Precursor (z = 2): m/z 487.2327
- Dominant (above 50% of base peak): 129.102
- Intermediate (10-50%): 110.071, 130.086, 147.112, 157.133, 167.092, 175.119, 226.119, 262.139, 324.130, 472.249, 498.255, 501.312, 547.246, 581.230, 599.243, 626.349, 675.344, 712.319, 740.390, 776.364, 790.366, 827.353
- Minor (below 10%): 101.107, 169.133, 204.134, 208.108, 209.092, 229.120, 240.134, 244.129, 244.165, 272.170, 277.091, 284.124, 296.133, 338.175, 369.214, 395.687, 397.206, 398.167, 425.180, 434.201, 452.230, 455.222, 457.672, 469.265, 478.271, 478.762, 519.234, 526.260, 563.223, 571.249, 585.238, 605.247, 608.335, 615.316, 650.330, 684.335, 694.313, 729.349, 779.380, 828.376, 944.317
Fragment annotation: y1 147.112, y2 262.139, y6 650.330, y7 779.380, b2 324.130, b3 425.180, b5 599.243, b6 712.319, b7 827.353, y1-H2O 129.102, y1-NH3 130.086, y2-H2O 244.129, b5-H2O 581.230, b6-H2O 694.313, a1 167.092, a2 296.133, a5 571.249, a6 684.335, Imm-K 101.107, Imm-H 110.071
Suggested sequence: H(cam)ETSSLDK
Probability: 80%
Other contenders: (cam)-HETSSLDK, probability 10%
The peaks do not settle the modification site.
Protein match: Glutamine synthetase (g.12758, A0A1B6FKB6); Position in protein: 335-342

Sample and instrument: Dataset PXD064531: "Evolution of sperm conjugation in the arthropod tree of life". Conditions of this sample: organism: Cuerna striata; material: spermatostyles (pooled from several males); extract: SDS-PAGE gel slice, in-gel tryptic digest; fraction: gel slice 3. Protease: trypsin. Recorded on Orbitrap Fusion Lumos.